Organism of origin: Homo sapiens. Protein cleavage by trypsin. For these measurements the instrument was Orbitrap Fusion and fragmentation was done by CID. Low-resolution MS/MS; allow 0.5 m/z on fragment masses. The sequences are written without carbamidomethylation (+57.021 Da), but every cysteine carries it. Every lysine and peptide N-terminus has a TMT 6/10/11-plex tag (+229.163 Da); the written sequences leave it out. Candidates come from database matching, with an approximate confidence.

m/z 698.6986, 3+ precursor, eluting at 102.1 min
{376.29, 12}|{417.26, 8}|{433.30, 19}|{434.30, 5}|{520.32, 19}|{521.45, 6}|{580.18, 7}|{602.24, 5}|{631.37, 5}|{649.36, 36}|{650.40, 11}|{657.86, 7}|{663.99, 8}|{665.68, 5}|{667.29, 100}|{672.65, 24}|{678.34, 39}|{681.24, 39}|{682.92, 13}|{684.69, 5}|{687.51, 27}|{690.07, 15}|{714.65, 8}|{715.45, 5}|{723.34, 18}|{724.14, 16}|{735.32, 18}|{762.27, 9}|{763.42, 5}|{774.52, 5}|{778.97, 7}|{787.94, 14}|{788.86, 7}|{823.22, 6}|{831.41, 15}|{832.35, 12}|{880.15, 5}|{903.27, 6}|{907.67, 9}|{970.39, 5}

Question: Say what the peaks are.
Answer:
y(1): 376.29
y(2): 433.30
y(3): 520.32
y(4): 649.36
b(4): 687.51
b(5): 774.52
b(9)++: 602.24
b(10)++: 667.29
b(11)++: 723.34
b(12)++: 787.94
b(13)++: 831.41
y(4)-H2O: 631.37
b(10)-H2O++: 657.86
b(11)-H2O++: 714.65
b(12)-H2O++: 778.97
y(2) iso1: 434.30
y(3) iso1: 521.45
y(4) iso1: 650.40

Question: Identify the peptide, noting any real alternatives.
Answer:
1. LACLSEEGNEIESGK (secure)

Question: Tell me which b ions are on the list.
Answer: b4, b5, b9, b10, b11, b12 and b13.

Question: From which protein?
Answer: Exosome complex exonuclease RRP44 (DIS3, Q9Y2L1), residues 211 to 225.

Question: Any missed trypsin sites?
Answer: No missed cleavages.

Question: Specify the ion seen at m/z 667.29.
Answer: The annotation at m/z 667.29 is b(10)++, which stands for the first 10 residues (LACLSEEGNE), charge 2+.